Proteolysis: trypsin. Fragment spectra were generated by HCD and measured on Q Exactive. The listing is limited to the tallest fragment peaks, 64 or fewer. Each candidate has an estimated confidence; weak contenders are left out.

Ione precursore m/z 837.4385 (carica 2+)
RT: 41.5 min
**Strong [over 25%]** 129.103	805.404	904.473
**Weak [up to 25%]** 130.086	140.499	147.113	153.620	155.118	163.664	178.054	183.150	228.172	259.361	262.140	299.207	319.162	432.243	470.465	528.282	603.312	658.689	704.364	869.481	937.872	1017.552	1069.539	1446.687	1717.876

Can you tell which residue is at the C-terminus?
K, that is, lysine.

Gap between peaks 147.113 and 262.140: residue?
Delta = 115.027; match: aspartate (D) (residue mass 115.027).

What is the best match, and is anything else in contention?
KVANDELVTTGNLGDK - confident

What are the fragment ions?
y1-H2O at 129.103, y1-NH3 at 130.086, y1 at 147.113, b2 at 228.172, y2 at 262.140, b3 at 299.207, y3 at 319.162, y4 at 432.243, b5 at 528.282, y6 at 603.312, y7 at 704.364, y8 at 805.404, b8 at 869.481, y9 at 904.473, y10 at 1017.552, y14 at 1446.687